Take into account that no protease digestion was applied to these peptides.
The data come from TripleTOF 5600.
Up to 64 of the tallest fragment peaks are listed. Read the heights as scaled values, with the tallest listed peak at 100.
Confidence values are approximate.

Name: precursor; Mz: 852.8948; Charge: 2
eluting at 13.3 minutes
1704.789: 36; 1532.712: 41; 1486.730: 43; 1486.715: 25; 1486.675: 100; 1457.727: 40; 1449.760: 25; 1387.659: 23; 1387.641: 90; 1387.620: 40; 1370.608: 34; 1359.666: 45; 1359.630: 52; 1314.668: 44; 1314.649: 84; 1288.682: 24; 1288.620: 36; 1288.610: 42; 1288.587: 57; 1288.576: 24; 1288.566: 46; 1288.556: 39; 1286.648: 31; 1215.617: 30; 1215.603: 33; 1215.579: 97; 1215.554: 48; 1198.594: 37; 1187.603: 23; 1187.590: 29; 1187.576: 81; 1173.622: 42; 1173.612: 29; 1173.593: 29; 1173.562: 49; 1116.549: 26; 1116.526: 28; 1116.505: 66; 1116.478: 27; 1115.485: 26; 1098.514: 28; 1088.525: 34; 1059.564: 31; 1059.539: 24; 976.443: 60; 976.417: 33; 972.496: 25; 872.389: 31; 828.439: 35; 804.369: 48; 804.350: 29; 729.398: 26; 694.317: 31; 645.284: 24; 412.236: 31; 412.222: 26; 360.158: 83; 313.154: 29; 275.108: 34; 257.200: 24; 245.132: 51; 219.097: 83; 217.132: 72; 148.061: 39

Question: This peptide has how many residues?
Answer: It has 16 residues.

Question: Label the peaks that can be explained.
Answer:
148.06 → y1
219.10 → y2
694.32 → b13++
972.50 → y9
976.42 → b9
1059.54 → y10
1173.59 → y11
1288.56 → b12
1288.61 → y12
1359.63 → a13
1370.61 → b13-NH3
1387.62 → b13
1486.68 → b14
1532.71 → y14
1704.79 → p

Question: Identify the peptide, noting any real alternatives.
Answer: {"GDPFDNSSRPSQVVAE": "very high"}

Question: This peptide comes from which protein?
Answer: Elongation factor 2 (EEF2, P13639), residues 822 to 837.

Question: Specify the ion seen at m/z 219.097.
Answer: m/z 219.097: y2, the last 2 residues (AE), charge 1+.